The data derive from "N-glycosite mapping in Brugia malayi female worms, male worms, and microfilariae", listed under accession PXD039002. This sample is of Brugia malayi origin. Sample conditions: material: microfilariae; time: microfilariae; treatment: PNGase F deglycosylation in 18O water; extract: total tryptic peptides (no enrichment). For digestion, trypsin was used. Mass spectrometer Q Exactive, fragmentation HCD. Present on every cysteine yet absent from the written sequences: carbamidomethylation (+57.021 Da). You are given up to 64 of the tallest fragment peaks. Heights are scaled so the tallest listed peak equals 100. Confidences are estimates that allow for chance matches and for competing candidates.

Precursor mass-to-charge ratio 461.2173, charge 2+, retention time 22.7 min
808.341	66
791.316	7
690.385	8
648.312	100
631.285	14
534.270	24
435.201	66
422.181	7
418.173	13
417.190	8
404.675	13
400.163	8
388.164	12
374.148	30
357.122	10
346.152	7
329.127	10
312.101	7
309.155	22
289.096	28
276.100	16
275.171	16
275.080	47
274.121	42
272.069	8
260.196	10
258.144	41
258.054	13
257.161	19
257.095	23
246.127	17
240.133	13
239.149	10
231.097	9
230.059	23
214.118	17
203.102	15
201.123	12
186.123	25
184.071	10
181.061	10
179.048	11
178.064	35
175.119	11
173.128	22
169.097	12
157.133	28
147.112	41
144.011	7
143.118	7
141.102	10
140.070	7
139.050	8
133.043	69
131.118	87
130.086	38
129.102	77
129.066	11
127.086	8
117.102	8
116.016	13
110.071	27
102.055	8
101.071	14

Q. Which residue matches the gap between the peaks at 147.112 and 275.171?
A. The residue mass of glutamine (Q) is 128.059, which matches the gap of 128.059.

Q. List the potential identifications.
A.
  LCNVCQK (confidence 99%)

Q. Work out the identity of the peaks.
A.
* 147.112 = y1
* 275.171 = y2
* 435.201 = y3
* 534.270 = y4
* 648.312 = y5
* 808.341 = y6
* 404.675 = y6 2+
* 274.121 = b2
* 388.164 = b3
* 129.102 = y1-H2O
* 130.086 = y1-NH3
* 257.161 = y2-H2O
* 258.144 = y2-NH3
* 417.190 = y3-H2O
* 418.173 = y3-NH3
* 631.285 = y5-NH3
* 791.316 = y6-NH3
* 246.127 = a2
* 374.148 = internal CNV
* 101.071 = Q immonium
* 133.043 = C(cam) immonium

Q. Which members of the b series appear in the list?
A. b2 and b3.